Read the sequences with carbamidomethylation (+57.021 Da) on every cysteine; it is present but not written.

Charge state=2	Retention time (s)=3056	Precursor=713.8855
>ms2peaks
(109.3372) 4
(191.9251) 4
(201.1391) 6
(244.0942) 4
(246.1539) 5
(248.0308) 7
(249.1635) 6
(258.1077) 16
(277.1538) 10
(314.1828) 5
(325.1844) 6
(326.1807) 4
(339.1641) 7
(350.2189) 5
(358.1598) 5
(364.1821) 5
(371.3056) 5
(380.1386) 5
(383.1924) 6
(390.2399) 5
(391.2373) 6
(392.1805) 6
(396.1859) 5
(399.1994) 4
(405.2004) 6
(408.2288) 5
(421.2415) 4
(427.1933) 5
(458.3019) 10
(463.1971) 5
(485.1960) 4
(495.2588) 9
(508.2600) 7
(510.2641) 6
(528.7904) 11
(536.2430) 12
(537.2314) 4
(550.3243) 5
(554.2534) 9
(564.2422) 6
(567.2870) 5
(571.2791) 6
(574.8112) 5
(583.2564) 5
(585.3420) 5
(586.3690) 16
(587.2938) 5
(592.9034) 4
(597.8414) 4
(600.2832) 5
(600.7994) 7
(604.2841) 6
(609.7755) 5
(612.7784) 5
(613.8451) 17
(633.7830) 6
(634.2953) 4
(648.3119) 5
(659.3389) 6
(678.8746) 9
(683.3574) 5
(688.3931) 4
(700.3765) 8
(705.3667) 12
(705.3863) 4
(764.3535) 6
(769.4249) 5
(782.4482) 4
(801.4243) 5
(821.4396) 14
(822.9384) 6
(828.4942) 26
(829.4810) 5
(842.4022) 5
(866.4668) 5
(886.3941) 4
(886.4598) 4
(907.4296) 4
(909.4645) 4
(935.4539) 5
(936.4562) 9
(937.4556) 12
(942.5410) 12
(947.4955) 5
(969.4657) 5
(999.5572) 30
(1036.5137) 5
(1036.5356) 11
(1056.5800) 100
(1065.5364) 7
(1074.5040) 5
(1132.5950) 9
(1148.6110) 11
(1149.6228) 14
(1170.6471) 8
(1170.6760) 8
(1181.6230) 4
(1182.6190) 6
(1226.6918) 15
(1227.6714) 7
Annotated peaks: 246.1539 y2; 258.1077 b3; 458.3019 y4; 528.7904 y10 2+; 585.3420 y11 2+; 586.3690 y5; 613.8451 y12 2+; 705.3667 prec-NH3 2+; 828.4942 y7; 942.5410 y8; 969.4657 b10; 999.5572 y9; 1056.5800 y10; 1065.5364 b11-NH3; 1181.6230 b12; 1182.6190 b12 M+1; 1226.6918 y12
Likeliest peptide: AEGLGGNIEQLVAR (0.99)
Chemical formula: C60H103N19O21
Precursor error: -0.8 ppm
Share of listed intensity explained: 37%
Backbone bonds with an ion: 9 of 13
Protein match: Transportin-1 (TNPO1, Q92973)
Location: 660-673
Species: Homo sapiens
Observed mass: 1425.756 Da
Peptide ends: one end was not made by the enzyme
Order not fixed by the main ion series: A1-E2, I8-E9, L11-V12, A13-R14

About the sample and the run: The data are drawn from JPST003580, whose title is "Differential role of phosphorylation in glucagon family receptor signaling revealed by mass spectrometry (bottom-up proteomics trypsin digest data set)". The sample is from Homo sapiens. Conditions of this sample: strain: FreeStyle 293-F; material: cells; treatment: glucagon (1-29); dose: 1 µM; time: 10 min. The digest was prepared with trypsin.